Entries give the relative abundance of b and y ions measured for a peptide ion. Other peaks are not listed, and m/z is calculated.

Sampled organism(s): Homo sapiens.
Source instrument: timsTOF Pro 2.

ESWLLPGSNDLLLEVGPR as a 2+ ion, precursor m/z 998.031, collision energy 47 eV
(403.161,65%) <b3> / (428.262,35%) <y4> / (516.245,100%) <b4> / (557.304,17%) <y5> / (629.329,47%) <b5> / (670.388,19%) <y6> / (726.382,25%) <b6> / (783.404,18%) <b7> / (896.556,13%) <y8> / (1011.583,18%) <y9> /
(1125.626,17%) <y10> / (1212.658,8%) <y11> / (1269.680,18%) <y12> / (1366.733,21%) <y13> / (1479.817,19%) <y14>

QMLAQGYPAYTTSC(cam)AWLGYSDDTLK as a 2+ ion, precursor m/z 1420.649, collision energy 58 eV
(373.190,84%) <b3> / (444.228,10%) <b4> / (572.286,55%) <b5> / (678.330,51%) <y6> / (792.371,34%) <b7> / (841.394,72%) <y7> / (898.415,53%) <y8> / (960.461,100%) <b9> / (1011.499,69%) <y9> / (1123.524,26%) <b10> /
(1197.579,74%) <y10> / (1224.572,21%) <b11> / (1412.651,66%) <b13> / (1428.646,23%) <y12>

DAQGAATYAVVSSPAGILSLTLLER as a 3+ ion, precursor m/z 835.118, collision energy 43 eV
(315.130,66%) <b3> / (416.250,7%) <y7(2+)> / (443.188,42%) <b5> / (514.226,55%) <b6> / (530.330,53%) <y4> / (615.273,65%) <b7> / (631.377,34%) <y5> / (641.890,53%) <y12(2+)> / (685.406,72%) <y13(2+)> / (744.461,78%) <y6> /
(778.337,45%) <b8> / (831.493,55%) <y7> / (849.374,49%) <b9> / (863.509,100%) <y17(2+)> / (944.578,81%) <y8> / (948.442,65%) <b10> / (1047.510,34%) <b11> / (1057.662,40%) <y9> / (1114.683,7%) <y10> / (1185.720,15%) <y11> /
(1194.660,38%) <y24(2+)> / (1282.773,23%) <y12> / (1369.805,68%) <y13> / (1446.686,19%) <b16>